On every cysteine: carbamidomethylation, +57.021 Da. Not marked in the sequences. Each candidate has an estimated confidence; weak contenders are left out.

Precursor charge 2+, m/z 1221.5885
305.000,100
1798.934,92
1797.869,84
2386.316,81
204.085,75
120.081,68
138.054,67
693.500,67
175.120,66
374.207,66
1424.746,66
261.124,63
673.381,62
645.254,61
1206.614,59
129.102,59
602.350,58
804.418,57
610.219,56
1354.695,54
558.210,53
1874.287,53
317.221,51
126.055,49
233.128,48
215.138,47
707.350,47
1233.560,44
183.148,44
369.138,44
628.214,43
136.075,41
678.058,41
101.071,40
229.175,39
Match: SPDSSGNPYLAFSAMLMAGLDGIK, 0.90
Elemental formula: C107H168N26O35S2
Precursor mass error: +0.7 ppm
Intensity explained: 36%
Cleavages seen: 7 of 23
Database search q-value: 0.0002
Organism: Mycobacterium tuberculosis
Assignments: 317.221 [y3], 602.350 [y6], 673.381 [y7], 804.418 [y8], 1206.614 [y12], 1424.746 [y14], 645.254 [b7], 129.102 [y1-H2O], 369.138 [b4-H2O], 628.214 [b7-NH3], 374.207 [internal PYL], 120.081 [immonium F], 136.075 [immonium Y]

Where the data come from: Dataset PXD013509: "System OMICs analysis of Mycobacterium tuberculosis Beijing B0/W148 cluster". Species sampled: Mycobacterium tuberculosis. Proteogenomic and multi-omics characterisation of Mycobacterium tuberculosis strain RUS_B0, a representative of the Beijing B0/W148 cluster, compared with reference strain H37Rv. Label-free proteomics of cultured cells was combined with genome and RNA-seq data to find expression differences, correct gene start sites and identify new genes; the H37Rv proteome came from a separate dataset. Sample details: material: cells; medium: Middlebrook 7H9 with OADC; extract: whole-cell lysate, in-gel trypsin digest. Proteins were subjected to digestion with trypsin. Measured on Q Exactive.